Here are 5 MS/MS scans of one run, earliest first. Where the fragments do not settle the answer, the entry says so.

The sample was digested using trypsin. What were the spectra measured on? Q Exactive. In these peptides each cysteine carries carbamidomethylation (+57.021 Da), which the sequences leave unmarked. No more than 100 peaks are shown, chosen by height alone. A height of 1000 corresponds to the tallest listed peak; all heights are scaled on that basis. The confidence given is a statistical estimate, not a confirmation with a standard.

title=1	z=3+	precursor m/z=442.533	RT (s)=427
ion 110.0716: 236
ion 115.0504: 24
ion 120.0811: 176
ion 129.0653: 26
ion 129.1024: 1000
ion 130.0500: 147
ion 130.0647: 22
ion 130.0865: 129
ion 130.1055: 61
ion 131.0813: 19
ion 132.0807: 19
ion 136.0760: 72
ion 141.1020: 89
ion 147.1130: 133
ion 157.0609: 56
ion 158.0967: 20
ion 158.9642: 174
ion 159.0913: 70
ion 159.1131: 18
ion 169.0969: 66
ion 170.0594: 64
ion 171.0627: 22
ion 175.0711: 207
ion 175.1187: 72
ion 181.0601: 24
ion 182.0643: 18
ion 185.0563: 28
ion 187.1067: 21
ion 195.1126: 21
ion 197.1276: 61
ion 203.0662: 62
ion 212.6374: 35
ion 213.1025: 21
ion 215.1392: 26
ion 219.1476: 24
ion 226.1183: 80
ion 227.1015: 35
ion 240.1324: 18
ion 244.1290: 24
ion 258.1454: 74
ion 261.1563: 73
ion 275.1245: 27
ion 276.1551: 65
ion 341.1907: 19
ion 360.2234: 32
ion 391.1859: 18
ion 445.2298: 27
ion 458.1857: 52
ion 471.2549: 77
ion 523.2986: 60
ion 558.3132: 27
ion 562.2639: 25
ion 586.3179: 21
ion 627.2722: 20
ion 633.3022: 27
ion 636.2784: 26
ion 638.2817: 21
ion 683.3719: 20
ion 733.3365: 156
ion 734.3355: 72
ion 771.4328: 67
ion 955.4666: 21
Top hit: DSDFKPSSADEK [good]
Matched intensity: 51% | Measured neutral mass: 1324.577 Da
What each peak is: y1-H2O = 129.1024 | a2 = 175.0711 | imm(F) = 120.0811 | y7 = 733.3365 | y1 = 147.1130 | y1-NH3 = 130.0865 | y2-H2O = 258.1454 | y7+i = 734.3355 | y2 = 276.1551 | b2 = 203.0662 | PSSAD internal = 458.1857 | b2-H2O = 185.0563 | y5^2 = 275.1245 | y6 = 636.2784 | y10^2 = 562.2639 | y3 = 391.1859

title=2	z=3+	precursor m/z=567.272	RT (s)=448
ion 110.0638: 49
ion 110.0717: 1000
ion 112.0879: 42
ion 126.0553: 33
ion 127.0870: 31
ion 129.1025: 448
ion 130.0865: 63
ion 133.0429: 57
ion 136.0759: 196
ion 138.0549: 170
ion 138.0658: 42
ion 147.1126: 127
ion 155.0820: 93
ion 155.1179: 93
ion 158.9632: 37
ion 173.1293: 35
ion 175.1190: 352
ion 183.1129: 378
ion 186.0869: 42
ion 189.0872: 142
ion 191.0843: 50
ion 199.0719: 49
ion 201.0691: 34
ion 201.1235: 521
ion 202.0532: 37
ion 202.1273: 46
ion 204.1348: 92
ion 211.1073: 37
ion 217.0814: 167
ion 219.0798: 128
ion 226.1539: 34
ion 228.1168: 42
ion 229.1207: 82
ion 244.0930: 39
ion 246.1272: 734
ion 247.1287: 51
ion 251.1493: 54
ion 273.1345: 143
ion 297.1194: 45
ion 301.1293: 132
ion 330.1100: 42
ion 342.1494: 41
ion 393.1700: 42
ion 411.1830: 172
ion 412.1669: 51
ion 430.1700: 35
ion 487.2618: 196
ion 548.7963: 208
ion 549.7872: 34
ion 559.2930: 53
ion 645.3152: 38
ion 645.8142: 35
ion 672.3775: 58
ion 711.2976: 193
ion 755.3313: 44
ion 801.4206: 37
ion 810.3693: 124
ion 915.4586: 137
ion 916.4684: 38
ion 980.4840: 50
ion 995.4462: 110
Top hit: unassigned
Measured neutral mass: 1698.794 Da

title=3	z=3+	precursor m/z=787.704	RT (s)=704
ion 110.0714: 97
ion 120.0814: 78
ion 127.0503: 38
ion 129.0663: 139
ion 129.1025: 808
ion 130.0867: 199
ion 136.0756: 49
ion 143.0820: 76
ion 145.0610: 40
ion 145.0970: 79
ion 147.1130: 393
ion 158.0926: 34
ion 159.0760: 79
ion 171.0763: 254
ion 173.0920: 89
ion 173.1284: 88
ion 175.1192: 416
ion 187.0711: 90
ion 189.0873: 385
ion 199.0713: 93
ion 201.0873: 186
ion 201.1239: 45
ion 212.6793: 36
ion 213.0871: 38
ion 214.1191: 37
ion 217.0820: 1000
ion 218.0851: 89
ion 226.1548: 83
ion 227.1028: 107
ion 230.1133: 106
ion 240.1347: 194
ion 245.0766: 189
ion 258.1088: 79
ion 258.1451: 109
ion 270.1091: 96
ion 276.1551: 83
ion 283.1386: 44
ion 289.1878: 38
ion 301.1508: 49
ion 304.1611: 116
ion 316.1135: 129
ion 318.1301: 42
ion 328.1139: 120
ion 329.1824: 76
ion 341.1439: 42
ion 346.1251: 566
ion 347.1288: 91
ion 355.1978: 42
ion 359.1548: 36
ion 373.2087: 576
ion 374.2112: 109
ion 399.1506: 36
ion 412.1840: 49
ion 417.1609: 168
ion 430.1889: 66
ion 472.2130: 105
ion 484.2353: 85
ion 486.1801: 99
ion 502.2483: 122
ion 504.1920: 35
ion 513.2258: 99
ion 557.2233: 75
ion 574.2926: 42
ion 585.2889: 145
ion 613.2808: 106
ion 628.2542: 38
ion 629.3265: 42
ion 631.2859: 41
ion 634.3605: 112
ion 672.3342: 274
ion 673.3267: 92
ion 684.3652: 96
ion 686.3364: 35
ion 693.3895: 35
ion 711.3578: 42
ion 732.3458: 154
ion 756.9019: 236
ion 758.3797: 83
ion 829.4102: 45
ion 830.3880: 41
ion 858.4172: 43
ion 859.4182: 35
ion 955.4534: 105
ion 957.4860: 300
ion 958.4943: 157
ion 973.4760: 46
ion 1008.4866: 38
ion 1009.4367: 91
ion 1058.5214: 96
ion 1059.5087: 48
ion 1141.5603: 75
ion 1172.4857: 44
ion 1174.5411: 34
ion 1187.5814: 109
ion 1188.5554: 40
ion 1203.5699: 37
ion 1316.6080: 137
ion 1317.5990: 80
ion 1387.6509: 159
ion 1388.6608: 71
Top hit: no confident match
Measured neutral mass: 2360.090 Da

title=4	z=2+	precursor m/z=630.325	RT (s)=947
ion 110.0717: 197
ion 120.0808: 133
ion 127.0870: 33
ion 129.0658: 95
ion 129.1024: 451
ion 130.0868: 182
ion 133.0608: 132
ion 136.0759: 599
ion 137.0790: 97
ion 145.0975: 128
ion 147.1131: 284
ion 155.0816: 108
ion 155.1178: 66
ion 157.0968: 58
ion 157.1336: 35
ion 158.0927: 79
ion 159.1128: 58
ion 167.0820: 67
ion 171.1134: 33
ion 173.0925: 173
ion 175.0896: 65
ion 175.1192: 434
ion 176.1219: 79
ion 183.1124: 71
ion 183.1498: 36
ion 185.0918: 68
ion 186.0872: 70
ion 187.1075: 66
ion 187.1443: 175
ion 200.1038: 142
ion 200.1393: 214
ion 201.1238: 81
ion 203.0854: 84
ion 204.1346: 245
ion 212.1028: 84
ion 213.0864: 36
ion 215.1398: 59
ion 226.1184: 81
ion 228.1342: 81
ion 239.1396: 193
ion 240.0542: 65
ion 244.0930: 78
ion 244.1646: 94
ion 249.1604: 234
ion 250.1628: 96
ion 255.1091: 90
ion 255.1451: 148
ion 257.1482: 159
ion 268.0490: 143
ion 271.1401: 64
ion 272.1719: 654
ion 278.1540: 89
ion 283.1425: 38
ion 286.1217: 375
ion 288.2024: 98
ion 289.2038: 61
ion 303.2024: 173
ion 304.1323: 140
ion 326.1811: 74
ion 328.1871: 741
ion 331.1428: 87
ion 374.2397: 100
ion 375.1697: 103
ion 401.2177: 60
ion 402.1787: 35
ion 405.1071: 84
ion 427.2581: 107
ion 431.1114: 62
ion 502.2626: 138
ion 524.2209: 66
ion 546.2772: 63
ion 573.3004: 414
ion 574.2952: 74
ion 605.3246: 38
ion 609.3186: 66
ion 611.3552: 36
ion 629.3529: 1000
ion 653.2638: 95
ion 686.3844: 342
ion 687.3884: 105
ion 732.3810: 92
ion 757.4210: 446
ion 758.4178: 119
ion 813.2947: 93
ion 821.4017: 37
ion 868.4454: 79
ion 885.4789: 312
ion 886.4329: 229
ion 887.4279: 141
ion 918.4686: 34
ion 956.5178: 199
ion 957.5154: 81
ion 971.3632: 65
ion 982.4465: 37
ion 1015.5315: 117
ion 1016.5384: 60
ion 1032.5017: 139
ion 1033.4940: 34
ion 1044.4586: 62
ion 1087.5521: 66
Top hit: unassigned
Measured neutral mass: 1258.635 Da

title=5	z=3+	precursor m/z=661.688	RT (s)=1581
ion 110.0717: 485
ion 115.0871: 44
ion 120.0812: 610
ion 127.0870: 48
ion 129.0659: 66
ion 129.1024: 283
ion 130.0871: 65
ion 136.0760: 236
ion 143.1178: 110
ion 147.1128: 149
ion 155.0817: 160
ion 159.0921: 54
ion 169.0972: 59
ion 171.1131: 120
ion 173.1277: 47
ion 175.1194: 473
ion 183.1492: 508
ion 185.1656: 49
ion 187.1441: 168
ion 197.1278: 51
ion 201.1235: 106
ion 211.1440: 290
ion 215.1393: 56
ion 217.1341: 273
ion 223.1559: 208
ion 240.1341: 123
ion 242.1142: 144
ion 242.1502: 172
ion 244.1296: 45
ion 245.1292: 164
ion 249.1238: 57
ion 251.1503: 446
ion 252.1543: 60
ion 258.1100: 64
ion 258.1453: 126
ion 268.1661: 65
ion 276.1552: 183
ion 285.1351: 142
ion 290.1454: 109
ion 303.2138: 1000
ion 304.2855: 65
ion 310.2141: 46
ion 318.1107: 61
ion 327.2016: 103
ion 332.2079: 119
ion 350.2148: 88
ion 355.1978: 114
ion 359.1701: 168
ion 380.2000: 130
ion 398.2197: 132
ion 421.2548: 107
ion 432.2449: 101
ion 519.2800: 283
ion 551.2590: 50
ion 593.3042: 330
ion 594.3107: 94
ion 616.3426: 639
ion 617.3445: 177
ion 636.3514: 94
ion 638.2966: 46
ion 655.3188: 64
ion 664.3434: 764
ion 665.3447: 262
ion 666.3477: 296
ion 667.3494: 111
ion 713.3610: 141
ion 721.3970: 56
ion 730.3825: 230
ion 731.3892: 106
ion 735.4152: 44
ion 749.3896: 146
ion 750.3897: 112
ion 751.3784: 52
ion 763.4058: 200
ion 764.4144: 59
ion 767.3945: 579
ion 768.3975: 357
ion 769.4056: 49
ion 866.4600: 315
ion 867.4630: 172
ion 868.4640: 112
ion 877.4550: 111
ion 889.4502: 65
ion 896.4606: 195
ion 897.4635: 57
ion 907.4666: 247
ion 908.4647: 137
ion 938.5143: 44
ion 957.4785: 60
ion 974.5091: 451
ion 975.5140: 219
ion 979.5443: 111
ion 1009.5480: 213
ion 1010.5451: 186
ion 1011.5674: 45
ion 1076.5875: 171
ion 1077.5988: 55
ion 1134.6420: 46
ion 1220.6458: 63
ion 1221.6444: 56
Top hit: AGVREVHFLPFNPTDKR [good]
Matched intensity: 35% | Measured neutral mass: 1982.042 Da
What each peak is: y2 = 303.2138 | y5 = 616.3426 | imm(F) = 120.0812 | imm(H) = 110.0717 | y1 = 175.1194 | y8 = 974.5091 | y4 = 519.2800 | y6 = 730.3825 | y8+i = 975.5140 | b9 = 1009.5480 | b8 = 896.4606 | b9+i = 1010.5451 | y5+i = 617.3445 | PFN internal = 359.1701 | y6-NH3 = 713.3610 | HFL internal = 398.2197 | y7 = 877.4550 | y6+i = 731.3892 | b2 = 129.0659 | y8-NH3 = 957.4785 | b8+i = 897.4635